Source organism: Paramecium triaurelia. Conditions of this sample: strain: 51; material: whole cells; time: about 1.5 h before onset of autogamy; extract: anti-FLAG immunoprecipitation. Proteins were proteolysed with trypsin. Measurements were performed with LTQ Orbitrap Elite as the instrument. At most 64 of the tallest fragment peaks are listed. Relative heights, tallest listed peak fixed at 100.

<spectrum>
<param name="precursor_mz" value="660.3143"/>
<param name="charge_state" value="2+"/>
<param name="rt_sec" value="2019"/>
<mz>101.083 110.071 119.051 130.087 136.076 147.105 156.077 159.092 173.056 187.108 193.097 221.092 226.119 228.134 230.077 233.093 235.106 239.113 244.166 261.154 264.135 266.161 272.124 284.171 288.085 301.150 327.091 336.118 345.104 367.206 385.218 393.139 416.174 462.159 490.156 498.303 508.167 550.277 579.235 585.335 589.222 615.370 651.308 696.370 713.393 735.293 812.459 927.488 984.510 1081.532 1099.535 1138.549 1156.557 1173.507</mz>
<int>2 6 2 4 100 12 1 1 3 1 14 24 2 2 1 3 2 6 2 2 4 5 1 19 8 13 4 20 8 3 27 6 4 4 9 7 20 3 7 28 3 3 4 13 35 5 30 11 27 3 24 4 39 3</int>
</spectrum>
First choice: YGDGDVQSITHK [0.99]
Mods: none
Formula: C56H86N16O21
Matched intensity: 87%
Backbone bonds with an ion: 11 of 11
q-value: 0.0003
Order not fixed by the main ion series: none
Ion assignments: imm. Y at 136.076, y11 at 1156.557, y6 at 713.393, y7 at 812.459, y5 at 585.335, y9 at 984.510, y3 at 385.218, b2 at 221.092, y10 at 1099.535, b3 at 336.118, b5 at 508.167, y2 at 284.171, a2 at 193.097, y6-NH3 at 696.370, y8 at 927.488, b5-H2O at 490.156, int(GDGD) at 345.104, y4 at 498.303, imm. H at 110.071, b4 at 393.139, int(TH) at 239.113, b7 at 735.293, y2-H2O at 266.161, y11-H2O at 1138.549, y1-NH3 at 130.087, precursor-H2O^2 at 651.308, y10-H2O at 1081.532, y10^2 at 550.277, y3-H2O at 367.206, b6-H2O at 589.222, b11 at 1173.507, int(GD) at 173.056, int(VQ) at 228.134, int(GDV) at 272.124, int(GDG) at 230.077